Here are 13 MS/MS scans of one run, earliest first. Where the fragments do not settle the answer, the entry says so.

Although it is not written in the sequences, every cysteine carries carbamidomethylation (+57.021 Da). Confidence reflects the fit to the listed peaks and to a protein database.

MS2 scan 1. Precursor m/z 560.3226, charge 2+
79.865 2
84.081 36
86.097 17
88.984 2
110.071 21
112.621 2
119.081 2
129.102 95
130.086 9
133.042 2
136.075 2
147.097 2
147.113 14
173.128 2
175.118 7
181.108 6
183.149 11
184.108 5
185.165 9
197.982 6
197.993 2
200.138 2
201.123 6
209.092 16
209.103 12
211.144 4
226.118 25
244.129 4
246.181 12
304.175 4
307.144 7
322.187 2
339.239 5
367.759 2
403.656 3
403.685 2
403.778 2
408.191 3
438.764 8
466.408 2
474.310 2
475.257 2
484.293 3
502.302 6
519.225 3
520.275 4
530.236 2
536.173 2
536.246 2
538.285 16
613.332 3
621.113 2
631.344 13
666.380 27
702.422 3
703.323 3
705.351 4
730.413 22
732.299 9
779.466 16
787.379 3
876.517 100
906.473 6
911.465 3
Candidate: DKPIKYEVK, probability 99%
Theoretical neutral mass: 1118.6336 Da
Cleavages seen: 6 of 8
From protein: Hsp90 co-chaperone (Tebp), putative (A0A3Q0KHL3)
Organism: Schistosoma mansoni
Fragment assignments: 147.113 y(1), 246.181 y(2), 538.285 y(4), 666.380 y(5), 779.466 y(6), 876.517 y(7), 438.764 y(7)(2+), 244.129 b(2), 129.102 y(1)-H2O, 130.086 y(1)-NH3, 520.275 y(4)-H2O, 226.118 b(2)-H2O, 183.149 PI-CO internal, 211.144 PI internal, 339.239 KPI internal, 502.302 PIKY internal, 631.344 PIKYE internal, 730.413 PIKYEV internal, 84.081 K-NH3 immonium, 86.097 L/I immonium, 136.075 Y immonium
Probable second peptide in the scan: HAIYVQTCK (2+), giving 209.103 b(2), 307.144 y(2), 322.187 b(3), 408.191 y(3), 536.246 y(4), 911.465 y(7)

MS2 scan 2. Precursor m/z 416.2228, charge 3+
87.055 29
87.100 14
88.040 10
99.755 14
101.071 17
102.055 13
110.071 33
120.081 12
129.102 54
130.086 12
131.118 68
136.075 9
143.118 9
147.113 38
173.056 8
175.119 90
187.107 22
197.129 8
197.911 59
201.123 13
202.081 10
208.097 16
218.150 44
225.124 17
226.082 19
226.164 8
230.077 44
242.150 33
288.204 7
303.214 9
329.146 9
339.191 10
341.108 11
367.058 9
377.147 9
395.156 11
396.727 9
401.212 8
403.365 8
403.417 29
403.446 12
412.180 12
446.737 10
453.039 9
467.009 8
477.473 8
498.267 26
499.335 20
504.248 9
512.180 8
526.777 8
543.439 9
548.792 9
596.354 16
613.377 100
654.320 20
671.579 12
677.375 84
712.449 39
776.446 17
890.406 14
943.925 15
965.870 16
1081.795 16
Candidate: LQNDVNM[Oxidation]LKR, probability 98%
Theoretical neutral mass: 1245.6500 Da
Cleavages seen: 5 of 9
From protein: MICOS complex subunit MIC60 (A0A3Q0KGG3)
Organism: Schistosoma mansoni
Fragment assignments: 175.119 y(1), 303.214 y(2), 677.375 y(5), 339.191 y(5)(2+), 776.446 y(6), 242.150 b(2), 499.335 y(4)-CH4SO, 613.377 y(5)-CH4SO, 712.449 y(6)-CH4SO, 225.124 b(2)-NH3, 87.055 N immonium, 88.040 D immonium, 101.071 Q immonium

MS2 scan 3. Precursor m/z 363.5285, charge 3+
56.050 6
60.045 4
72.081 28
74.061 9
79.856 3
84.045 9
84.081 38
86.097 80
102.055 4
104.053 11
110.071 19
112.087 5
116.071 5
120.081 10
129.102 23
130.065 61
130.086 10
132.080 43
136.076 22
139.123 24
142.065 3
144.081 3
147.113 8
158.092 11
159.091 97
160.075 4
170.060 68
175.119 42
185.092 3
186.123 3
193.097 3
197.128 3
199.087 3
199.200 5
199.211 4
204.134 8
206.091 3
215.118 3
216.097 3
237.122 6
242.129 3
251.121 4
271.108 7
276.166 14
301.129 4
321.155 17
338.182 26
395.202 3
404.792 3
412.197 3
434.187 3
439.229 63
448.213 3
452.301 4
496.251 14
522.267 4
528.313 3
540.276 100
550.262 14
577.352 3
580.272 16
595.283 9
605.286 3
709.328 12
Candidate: not identified

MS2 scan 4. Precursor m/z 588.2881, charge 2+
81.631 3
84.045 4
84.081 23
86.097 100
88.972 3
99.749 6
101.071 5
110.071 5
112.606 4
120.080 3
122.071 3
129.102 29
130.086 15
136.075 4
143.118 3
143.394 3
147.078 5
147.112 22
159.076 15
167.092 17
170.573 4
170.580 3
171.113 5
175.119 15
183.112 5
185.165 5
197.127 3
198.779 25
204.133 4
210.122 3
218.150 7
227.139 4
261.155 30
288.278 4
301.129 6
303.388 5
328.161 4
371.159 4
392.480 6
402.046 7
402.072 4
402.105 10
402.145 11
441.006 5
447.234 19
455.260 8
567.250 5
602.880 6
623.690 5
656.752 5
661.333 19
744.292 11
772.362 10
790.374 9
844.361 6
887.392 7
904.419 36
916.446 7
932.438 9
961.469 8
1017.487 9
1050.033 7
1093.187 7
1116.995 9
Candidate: SALNEVDHYK, probability 99%
Theoretical neutral mass: 1174.5619 Da
Cleavages seen: 6 of 9
Fragment assignments: 147.112 y(1), 447.234 y(3), 661.333 y(5), 790.374 y(6), 904.419 y(7), 1017.487 y(8), 159.076 b(2), 129.102 y(1)-H2O, 130.086 y(1)-NH3, 772.362 y(6)-H2O, 887.392 y(7)-NH3, 301.129 HY internal, 84.045 E-H2O immonium, 84.081 K-NH3 immonium, 86.097 L/I immonium, 110.071 H immonium, 136.075 Y immonium

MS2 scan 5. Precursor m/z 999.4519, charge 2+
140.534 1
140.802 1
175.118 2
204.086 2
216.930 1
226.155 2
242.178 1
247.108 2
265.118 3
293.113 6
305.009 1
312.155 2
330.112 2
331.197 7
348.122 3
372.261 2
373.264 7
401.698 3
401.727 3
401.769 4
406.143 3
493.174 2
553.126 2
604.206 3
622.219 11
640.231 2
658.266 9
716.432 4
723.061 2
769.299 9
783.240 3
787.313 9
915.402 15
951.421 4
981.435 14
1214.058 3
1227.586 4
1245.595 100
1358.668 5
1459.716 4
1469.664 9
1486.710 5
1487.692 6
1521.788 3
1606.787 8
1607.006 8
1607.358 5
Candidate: EYMDTIPSDDDKEKPSK, probability 90%
Theoretical neutral mass: 1996.8936 Da
Cleavages seen: 6 of 16
Fragment assignments: 331.197 y(3), 716.432 y(6), 1245.595 y(11), 1358.668 y(12), 1459.716 y(13), 293.113 b(2), 640.231 b(5), 1227.586 y(11)-H2O, 406.143 b(3)-H2O, 622.219 b(5)-H2O, 265.118 a(2), 226.155 KP internal, 330.112 MDT-H2O internal, 348.122 MDT internal, 658.266 PSDDDK internal

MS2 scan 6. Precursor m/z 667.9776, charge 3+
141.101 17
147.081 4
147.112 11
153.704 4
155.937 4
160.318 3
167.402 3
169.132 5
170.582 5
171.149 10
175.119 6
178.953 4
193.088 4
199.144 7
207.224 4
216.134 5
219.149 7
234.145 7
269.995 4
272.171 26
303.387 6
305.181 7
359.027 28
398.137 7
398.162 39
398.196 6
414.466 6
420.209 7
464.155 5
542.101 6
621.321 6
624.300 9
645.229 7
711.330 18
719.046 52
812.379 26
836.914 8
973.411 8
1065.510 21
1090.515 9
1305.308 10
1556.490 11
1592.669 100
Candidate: VVPAGSKDEFCTSGFDASK, probability 90%
Theoretical neutral mass: 2000.9150 Da
Cleavages seen: 8 of 18
Fragment assignments: 147.112 y(1), 234.145 y(2), 305.181 y(3), 420.209 y(4), 624.300 y(6), 711.330 y(7), 812.379 y(8), 199.144 b(2), 216.134 y(2)-H2O, 171.149 a(2)

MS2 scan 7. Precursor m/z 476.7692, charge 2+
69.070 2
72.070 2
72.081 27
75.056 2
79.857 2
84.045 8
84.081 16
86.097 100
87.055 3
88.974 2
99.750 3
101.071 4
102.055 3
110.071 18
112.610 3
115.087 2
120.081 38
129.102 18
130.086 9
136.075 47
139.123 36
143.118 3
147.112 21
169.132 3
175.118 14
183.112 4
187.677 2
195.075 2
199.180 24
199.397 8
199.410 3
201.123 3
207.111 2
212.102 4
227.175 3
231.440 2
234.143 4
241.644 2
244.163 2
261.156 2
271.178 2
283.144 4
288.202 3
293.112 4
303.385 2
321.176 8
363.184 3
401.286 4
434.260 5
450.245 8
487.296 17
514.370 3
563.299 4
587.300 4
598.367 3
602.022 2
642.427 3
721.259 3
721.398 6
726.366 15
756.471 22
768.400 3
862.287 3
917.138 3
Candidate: LIYEISSK, probability 99%
Theoretical neutral mass: 951.5277 Da
Cleavages seen: 6 of 7
From protein: TPR_REGION domain-containing protein (A0A3Q0KUD7)
Organism: Schistosoma mansoni
Fragment assignments: 147.112 y(1), 234.143 y(2), 321.176 y(3), 434.260 y(4), 563.299 y(5), 726.366 y(6), 227.175 b(2), 129.102 y(1)-H2O, 130.086 y(1)-NH3, 199.180 a(2), 183.112 IS-H2O internal, 201.123 IS internal, 293.112 YE internal, 84.045 E-H2O immonium, 84.081 K-NH3 immonium, 86.097 L/I immonium, 102.055 E immonium, 136.075 Y immonium
Probable second peptide in the scan: VPNQILIR (2+), giving 175.118 y(1), 288.202 y(2), 401.286 y(3), 514.370 y(4), 642.427 y(5), 756.471 y(6)

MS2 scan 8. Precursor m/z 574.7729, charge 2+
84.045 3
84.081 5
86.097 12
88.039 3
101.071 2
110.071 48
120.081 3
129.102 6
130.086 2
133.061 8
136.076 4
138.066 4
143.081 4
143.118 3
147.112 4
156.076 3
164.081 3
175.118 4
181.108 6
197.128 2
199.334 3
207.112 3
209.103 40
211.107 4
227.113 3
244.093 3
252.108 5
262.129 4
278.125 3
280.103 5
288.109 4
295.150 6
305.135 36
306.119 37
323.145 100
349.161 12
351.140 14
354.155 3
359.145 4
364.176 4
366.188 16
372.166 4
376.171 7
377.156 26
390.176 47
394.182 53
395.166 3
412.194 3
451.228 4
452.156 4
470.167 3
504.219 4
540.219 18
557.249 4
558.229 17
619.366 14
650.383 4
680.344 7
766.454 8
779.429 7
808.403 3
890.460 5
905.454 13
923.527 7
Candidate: DQPQAMSMLK, probability 90%
Theoretical neutral mass: 1147.5366 Da
Cleavages seen: 4 of 9
From protein: DIF_9 (Q1WMM8)
Organism: Schistosoma mansoni
Fragment assignments: 147.112 y(1), 680.344 y(6), 808.403 y(7), 905.454 y(8), 244.093 b(2), 129.102 y(1)-H2O, 130.086 y(1)-NH3, 88.039 a(1), 84.045 Q-NH3 immonium, 84.081 K-NH3 immonium, 86.097 L/I immonium, 101.071 Q immonium

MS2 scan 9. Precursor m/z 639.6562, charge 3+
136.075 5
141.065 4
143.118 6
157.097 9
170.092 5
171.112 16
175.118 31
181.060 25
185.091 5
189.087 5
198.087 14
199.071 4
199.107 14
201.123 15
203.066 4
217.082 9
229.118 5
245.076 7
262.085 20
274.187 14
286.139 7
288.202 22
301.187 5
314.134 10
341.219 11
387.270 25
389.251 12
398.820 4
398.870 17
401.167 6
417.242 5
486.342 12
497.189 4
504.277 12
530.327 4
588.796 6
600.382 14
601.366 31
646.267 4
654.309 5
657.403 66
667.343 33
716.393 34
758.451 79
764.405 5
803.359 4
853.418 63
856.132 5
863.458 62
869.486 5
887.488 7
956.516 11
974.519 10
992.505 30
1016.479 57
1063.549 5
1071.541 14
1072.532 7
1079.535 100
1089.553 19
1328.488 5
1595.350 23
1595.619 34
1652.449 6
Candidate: GTGIDEVGVDSETGNVLVR, probability 99%
Theoretical neutral mass: 1915.9487 Da
Cleavages seen: 10 of 18
From protein: GDP-mannose 4,6-dehydratase (GMD, E2EAJ1)
Organism: Schistosoma mansoni
Fragment assignments: 175.118 y(1), 274.187 y(2), 387.270 y(3), 486.342 y(4), 600.382 y(5), 657.403 y(6), 758.451 y(7), 887.488 y(8), 974.519 y(9), 1089.553 y(10), 869.486 y(8)-H2O, 956.516 y(9)-H2O, 1071.541 y(10)-H2O, 1072.532 y(10)-NH3, 141.065 b(2)-H2O, 198.087 b(3)-H2O, 654.309 b(7)-H2O, 401.167 DEVG internal
Probable second peptide in the scan: TPSEFDAIELR (2+), giving 199.107 b(2), 286.139 b(3), 288.202 y(2), 417.242 y(3), 530.327 y(4), 601.366 y(5), 716.393 y(6), 863.458 y(7), 992.505 y(8), 1079.535 y(9)

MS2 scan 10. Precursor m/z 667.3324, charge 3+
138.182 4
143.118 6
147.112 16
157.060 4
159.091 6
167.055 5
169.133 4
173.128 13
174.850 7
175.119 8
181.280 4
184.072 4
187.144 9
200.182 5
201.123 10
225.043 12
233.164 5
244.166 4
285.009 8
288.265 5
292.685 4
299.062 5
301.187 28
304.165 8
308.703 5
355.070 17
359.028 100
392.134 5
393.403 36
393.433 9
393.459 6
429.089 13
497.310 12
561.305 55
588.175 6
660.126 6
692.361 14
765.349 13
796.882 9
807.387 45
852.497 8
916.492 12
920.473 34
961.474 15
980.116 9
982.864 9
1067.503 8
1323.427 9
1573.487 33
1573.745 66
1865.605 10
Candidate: SDSYKPSTTIIDYLDGPK, probability 90%
Theoretical neutral mass: 1998.9786 Da
Cleavages seen: 6 of 17
Fragment assignments: 147.112 y(1), 244.166 y(2), 301.187 y(3), 692.361 y(6), 807.387 y(7), 920.473 y(8)

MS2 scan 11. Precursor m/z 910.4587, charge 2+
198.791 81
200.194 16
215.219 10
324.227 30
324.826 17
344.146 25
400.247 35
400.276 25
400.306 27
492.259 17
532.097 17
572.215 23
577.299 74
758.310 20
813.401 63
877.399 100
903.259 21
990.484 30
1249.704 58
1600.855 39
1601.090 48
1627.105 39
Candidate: DDIYPILLPAM[Oxidation]CLNR, probability 60%
Fragment assignments: 877.399 y(7), 990.484 y(8), 344.146 b(3), 813.401 y(7)-CH4SO, 1249.704 y(11)-CH4SO

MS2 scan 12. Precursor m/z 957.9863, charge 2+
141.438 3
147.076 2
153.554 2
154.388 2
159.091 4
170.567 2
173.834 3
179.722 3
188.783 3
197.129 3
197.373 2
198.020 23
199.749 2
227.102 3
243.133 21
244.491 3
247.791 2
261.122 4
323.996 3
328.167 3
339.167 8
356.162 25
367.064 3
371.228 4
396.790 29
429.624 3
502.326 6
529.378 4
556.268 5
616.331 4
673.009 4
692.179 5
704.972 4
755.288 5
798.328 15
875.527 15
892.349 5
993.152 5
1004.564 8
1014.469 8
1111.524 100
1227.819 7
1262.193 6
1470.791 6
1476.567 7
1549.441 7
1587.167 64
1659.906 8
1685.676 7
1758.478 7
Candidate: [Gln->pyro-Glu]-QLNTDNEIEPYIIEIK, probability 90%
Theoretical neutral mass: 1913.9622 Da
Cleavages seen: 5 of 15
From protein: Translational activator of cytochrome c oxidase 1 (G4LV96)
Organism: Schistosoma mansoni
Fragment assignments: 502.326 y(4), 875.527 y(7), 1004.564 y(8), 339.167 b(3), 798.328 b(7), 371.228 y(3)-H2O, 197.129 a(2)

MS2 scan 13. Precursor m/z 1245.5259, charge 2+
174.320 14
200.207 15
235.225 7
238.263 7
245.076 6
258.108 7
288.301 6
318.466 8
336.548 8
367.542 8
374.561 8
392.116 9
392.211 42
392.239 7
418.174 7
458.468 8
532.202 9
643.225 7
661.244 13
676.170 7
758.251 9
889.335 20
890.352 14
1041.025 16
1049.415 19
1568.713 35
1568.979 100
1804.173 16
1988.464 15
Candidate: [Gln->pyro-Glu]-QYEQEIQM[Oxidation]AAEAPLPDEGDEDL, probability 60%
Fragment assignments: 889.335 y(8), 532.202 b(4), 661.244 b(5), 1049.415 b(8), 643.225 b(5)-H2O

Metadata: The sample is from Schistosoma mansoni. The sample: material: esophageal fragment of adult worm; time: adult, 45 days after mouse infection. The peptides come from proteins digested with trypsin. Acquisition instrument: Q Exactive HF.